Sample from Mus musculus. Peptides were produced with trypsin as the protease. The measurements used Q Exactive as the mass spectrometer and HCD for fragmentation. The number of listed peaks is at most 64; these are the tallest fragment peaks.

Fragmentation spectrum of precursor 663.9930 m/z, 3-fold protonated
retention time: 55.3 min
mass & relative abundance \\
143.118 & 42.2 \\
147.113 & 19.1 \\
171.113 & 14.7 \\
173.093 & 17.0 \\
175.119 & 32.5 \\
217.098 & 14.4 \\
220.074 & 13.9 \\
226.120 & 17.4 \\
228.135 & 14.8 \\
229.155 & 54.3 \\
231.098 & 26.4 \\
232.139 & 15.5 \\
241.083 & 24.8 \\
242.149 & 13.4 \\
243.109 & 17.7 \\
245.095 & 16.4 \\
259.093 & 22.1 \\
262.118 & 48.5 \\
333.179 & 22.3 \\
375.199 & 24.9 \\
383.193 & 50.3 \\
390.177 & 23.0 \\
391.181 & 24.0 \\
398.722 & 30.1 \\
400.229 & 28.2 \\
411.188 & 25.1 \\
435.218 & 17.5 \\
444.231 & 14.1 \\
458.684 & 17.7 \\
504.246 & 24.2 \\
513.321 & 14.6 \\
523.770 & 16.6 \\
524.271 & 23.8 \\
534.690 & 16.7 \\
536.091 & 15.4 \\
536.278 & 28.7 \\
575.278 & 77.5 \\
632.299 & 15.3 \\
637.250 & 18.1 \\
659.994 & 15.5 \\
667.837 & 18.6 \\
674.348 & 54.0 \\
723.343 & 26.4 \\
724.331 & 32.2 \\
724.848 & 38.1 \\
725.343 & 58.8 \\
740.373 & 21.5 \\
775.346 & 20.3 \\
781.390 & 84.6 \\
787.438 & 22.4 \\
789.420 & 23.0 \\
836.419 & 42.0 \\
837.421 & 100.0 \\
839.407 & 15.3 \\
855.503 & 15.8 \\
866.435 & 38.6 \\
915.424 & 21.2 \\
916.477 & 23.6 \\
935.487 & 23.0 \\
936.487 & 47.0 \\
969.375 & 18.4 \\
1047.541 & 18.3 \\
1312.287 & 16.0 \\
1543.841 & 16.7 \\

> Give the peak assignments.
175.119 [y1], 231.098 [a2], 241.083 [b2-H2O], 259.093 [b2], 375.199 [y3], 411.188 [b4-H2O], 504.246 [y4], 524.271 [b5-H2O], 575.278 [y5], 674.348 [y6], 724.848 [y13 2+], 725.343 [y13 2+ M+1], 781.390 [y14 2+], 787.438 [y7], 866.435 [y16 2+], 916.477 [y8]

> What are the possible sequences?
#1 EEGIIDSSDKEIVAEAER: 99%

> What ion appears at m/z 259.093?
The ion at m/z 259.093 is b2, corresponding to the first 2 residues (EE), charge 1+.

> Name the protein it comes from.
Eukaryotic translation initiation factor 5 (Eif5, P59325), residues 250 to 267.